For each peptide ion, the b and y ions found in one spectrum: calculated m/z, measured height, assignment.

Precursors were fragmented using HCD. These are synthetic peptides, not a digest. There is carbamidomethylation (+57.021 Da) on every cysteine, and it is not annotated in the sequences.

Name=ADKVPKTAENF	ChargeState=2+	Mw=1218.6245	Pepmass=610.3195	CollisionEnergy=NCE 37
# mz;norm. int.;Annotation
166.09;23;y1
187.07;10;b2
280.13;18;y2
315.17;24;b3
370.72;1;b7²⁺
409.17;3;y3
414.23;92;b4
470.76;1;b9²⁺
480.21;1;y4
511.29;3;b5
581.26;6;y5
709.35;10;y6
806.40;100;y7
811.47;2;b8
905.47;13;y8
940.51;6;b9
1033.57;2;y9
1054.55;2;b10